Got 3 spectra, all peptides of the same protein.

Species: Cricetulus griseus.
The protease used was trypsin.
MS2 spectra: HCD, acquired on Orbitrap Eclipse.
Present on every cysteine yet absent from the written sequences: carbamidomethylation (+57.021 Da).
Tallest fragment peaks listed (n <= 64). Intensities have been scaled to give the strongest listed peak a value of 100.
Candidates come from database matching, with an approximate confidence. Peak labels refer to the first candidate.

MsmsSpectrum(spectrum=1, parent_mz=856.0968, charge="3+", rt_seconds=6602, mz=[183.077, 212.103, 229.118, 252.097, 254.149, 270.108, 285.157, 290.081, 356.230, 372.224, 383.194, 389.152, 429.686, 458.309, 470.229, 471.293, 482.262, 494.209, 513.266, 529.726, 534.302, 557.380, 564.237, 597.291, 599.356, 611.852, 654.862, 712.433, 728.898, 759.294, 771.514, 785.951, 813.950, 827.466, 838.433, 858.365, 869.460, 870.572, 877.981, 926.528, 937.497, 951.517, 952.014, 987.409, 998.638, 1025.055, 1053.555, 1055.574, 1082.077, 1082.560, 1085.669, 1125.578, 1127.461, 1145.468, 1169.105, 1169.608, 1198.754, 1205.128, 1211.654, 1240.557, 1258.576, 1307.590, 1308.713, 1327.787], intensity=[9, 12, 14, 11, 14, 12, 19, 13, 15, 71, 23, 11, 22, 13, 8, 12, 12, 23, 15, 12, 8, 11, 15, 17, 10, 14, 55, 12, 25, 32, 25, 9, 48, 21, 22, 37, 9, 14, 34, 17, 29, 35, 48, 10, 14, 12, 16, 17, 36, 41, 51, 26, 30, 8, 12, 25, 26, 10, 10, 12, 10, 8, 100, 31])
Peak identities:
| m/z | ion |
|---|---|
| 254.15 | internal PGV |
| 290.08 | b2 |
| 372.22 | y4 |
| 383.19 | internal GPEV |
| 389.15 | b3 |
| 471.29 | y5 |
| 482.26 | internal PGVEV |
| 597.29 | internal PGVEVD |
| 599.36 | y6 |
| 654.86 | y13²⁺ |
| 712.43 | y7 |
| 759.29 | b7 |
| 827.47 | y8 |
| 858.37 | b8 |
| 926.53 | y9 |
| 987.41 | b9 |
| 1055.57 | y10 |
| 1127.46 | b11-H2O |
| 1145.47 | b11 |
| 1211.65 | y12 |
| 1240.56 | b12-H2O |
| 1258.58 | b12 |
| 1308.71 | y13 |
Assignment: CEVSGPEVEASLPGVEVDIQVPGAK
Estimated confidence: near certain
Runners-up: n/a
Probable second peptide in the scan: IGNVEISQVTIVGIIR, 2+, precursor 856.01. Ions: b3 285.16, y4 458.31, b5 513.27, y5 557.38, y8 870.57, y9 998.64, y10 1085.67, y11 1198.75, y12 1327.79

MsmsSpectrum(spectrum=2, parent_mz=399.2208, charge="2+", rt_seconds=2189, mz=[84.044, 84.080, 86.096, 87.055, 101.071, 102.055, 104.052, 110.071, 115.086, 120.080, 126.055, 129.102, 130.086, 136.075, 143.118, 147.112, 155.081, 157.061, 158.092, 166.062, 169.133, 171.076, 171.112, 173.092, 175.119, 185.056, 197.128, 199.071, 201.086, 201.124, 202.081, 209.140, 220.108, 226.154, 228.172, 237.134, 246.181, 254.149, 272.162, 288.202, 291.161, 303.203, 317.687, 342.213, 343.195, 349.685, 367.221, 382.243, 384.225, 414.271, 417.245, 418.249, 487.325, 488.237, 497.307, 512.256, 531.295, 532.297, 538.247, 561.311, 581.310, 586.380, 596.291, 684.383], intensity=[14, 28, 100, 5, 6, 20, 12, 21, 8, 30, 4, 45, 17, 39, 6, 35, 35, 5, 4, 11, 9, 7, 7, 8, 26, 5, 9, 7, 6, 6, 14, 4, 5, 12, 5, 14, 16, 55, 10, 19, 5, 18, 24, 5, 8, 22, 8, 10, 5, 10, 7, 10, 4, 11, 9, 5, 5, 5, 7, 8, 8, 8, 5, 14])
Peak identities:
| m/z | ion |
|---|---|
| 84.08 | K-NH3 immonium |
| 86.10 | L/I immonium |
| 104.05 | M immonium |
| 110.07 | H immonium |
| 129.10 | y1-H2O |
| 130.09 | y1-NH3 |
| 147.11 | y1 |
| 209.14 | a2 |
| 237.13 | b2 |
| 317.69 | y6-CH4SO²⁺ |
| 349.69 | y6²⁺ |
| 367.22 | p-CH4SO²⁺ |
| 414.27 | y4 |
| 497.31 | y5-CH4SO |
| 538.25 | b5 |
| 561.31 | y5 |
Assignment: VHM(ox)PGLK
Estimated confidence: near certain
Runners-up: n/a

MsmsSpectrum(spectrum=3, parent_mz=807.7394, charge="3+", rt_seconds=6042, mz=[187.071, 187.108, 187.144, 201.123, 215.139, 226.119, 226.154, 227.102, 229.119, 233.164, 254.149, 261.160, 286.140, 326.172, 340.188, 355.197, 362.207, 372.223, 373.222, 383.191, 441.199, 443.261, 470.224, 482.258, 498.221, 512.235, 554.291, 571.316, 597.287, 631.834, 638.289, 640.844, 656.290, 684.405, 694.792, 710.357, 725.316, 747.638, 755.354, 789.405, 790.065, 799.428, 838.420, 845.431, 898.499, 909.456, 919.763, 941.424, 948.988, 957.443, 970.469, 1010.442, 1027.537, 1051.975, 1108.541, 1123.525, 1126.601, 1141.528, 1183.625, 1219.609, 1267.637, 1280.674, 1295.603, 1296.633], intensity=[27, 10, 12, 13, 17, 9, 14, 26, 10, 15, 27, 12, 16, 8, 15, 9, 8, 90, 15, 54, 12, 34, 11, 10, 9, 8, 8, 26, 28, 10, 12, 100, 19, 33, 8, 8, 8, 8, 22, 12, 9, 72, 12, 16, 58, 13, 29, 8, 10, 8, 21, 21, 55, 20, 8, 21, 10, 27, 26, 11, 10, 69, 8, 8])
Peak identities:
| m/z | ion |
|---|---|
| 187.07 | b2 |
| 187.11 | internal VS |
| 201.12 | y2-NH3 |
| 226.12 | internal APG |
| 227.10 | internal PE |
| 229.12 | internal EV |
| 254.15 | internal PGV |
| 286.14 | b3 |
| 326.17 | internal PEV |
| 355.20 | y4-NH3 |
| 372.22 | y4 |
| 383.19 | internal GPEV |
| 441.20 | internal PEVD |
| 443.26 | y5 |
| 482.26 | internal PGVEV |
| 512.24 | internal PEVDA |
| 554.29 | y6-NH3 |
| 571.32 | y6 |
| 597.29 | internal PGVEVD |
| 631.83 | y13-H2O²⁺ |
| 638.29 | b7-H2O |
| 640.84 | y13²⁺ |
| 656.29 | b7 |
| 684.41 | y7 |
| 755.35 | b8 |
| 799.43 | y8 |
| 898.50 | y9 |
| 941.42 | b10 |
| 1010.44 | b11-H2O |
| 1027.54 | y10 |
| 1123.53 | b12-H2O |
| 1126.60 | y11 |
| 1141.53 | b12 |
| 1183.63 | y12 |
| 1280.67 | y13 |
| 1295.60 | b14 |
Assignment: GEVSGPEVDASLPGVEVDIQAPGAK
Estimated confidence: near certain
Runners-up: n/a

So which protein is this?
Protein AHNAK2 isoform X2 (Ahnak2, A0A9J7FZR3).